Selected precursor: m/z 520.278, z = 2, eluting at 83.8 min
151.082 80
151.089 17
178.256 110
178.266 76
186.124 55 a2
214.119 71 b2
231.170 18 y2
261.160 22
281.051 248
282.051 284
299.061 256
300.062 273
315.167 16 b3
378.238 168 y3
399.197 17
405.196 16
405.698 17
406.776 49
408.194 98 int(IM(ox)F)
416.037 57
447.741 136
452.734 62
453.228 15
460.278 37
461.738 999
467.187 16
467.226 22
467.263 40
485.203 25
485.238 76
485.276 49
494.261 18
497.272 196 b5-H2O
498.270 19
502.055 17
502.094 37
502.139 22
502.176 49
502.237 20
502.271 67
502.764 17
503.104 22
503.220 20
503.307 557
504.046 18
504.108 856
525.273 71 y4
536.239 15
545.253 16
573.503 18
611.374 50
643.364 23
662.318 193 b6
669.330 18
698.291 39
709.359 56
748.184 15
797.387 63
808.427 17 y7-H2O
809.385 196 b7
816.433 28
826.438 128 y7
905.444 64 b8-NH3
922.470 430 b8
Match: NVTSIM(ox)FLV - 99%
PTMs: oxidation on M6
Calculated monoisotopic mass: 1038.5420 Da
Explained intensity: 25%
Bond coverage: 6 of 8
Observed mass: 1038.541 Da
Order not shown by the fragments: N1-V2, S4-I5

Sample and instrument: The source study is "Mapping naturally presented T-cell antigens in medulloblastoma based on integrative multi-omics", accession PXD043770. The specimen is from Homo sapiens. Immunopeptidomics atlas of medulloblastoma: HLA class I and class II peptides were immunoprecipitated from tumors of patients and sequenced by LC-MS/MS to find tumor-associated antigens, compared against a benign immunopeptidome database and integrated with transcriptomic and epigenetic data. Each tumor gives HLA class I and, for some, class II eluates, often with repeated injections. Experimental condition: material: brain tumor tissue; clinical group: medulloblastoma; extract: HLA class I immunoprecipitation (W6/32). The peptides were measured without protease digestion. The mass spectrometer used was Orbitrap Fusion Lumos, with CID as the fragmentation method.